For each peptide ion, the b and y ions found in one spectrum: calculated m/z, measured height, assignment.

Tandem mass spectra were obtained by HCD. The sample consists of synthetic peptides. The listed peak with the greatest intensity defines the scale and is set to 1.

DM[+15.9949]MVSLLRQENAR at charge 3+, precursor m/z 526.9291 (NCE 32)
175.119, 0.11 [y1]
246.156, 0.01 [y2]
263.070, 0.23 [b2]
360.199, 0.03 [y3]
387.204, 0.02 [y6++]
394.110, 0.06 [b3]
443.746, 0.05 [y7++]
500.288, 0.06 [y8++]
543.804, 0.57 [y9++]
593.339, 0.62 [y10++]
658.859, 1.00 [y11++]

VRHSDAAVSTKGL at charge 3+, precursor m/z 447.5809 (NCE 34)
132.102, 0.04 [y1]
159.113, 0.01 [y3++]
189.123, 0.05 [y2]
197.121, 0.05 [b3++]
240.638, 0.05 [b4++]
253.153, 0.03 [y5++]
256.177, 0.07 [b2]
298.151, 1.00 [b5++]
302.687, 0.02 [y6++]
317.218, 0.29 [y3]
333.670, 0.61 [b6++]
369.188, 0.23 [b7++]
393.236, 0.10 [b3]
418.266, 0.10 [y4]
418.722, 0.02 [b8++]
462.238, 0.02 [b9++]
480.268, 0.02 [b4]
505.298, 0.37 [y5]
595.295, 0.37 [b5]
604.366, 0.11 [y6]
666.332, 0.28 [b6]
675.404, 0.04 [y7]
737.369, 0.44 [b7]
746.441, 0.01 [y8]
836.437, 0.04 [b8]
923.469, 0.01 [b9]

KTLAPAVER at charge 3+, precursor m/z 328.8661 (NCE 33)
175.119, 0.98 [y1]
202.119, 0.01 [y3++]
230.150, 0.08 [b2]
256.166, 0.02 [b5++]
286.164, 0.10 [y5++]
304.162, 0.53 [y2]
343.234, 0.14 [b3]
403.230, 0.92 [y3]
414.271, 0.78 [b4]
474.267, 1.00 [y4]
511.324, 0.02 [b5]
571.320, 0.27 [y5]
582.361, 0.05 [b6]

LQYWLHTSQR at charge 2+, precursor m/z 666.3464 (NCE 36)
175.119, 0.30 [y1]
242.150, 1.00 [b2]
314.662, 0.14 [y5++]
371.204, 0.08 [y6++]
390.210, 0.14 [y3]
405.213, 0.22 [b3]
464.243, 0.06 [y7++]
491.257, 0.35 [y4]
545.775, 0.06 [y8++]
591.293, 0.09 [b4]
628.316, 0.86 [y5]
741.400, 0.72 [y6]
927.480, 0.67 [y7]
1090.543, 0.82 [y8]

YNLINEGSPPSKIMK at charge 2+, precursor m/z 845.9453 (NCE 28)
147.113, 0.09 [y1]
278.114, 0.83 [b2]
278.153, 0.23 [y2]
391.198, 1.00 [b3]
504.282, 0.12 [b4]
650.830, 0.08 [b12++]
650.850, 0.08 [y12++]
707.392, 0.14 [y13++]
747.367, 0.09 [b6]
800.470, 0.84 [y7]
887.502, 0.14 [y8]
944.523, 0.59 [y9]
1073.566, 0.25 [y10]
1187.609, 0.91 [y11]
1300.693, 0.27 [y12]

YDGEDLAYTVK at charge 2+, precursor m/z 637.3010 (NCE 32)
147.113, 0.18 [y1]
246.181, 0.15 [y2]
279.098, 0.61 [b2]
336.119, 0.19 [b3]
347.229, 0.37 [y3]
465.162, 0.05 [b4]
510.292, 0.38 [y4]
580.189, 0.04 [b5]
581.329, 0.41 [y5]
693.273, 0.02 [b6]
694.413, 0.30 [y6]
764.310, 0.04 [b7]
809.440, 0.56 [y7]
938.483, 0.11 [y8]
995.504, 1.00 [y9]
1110.531, 0.63 [y10]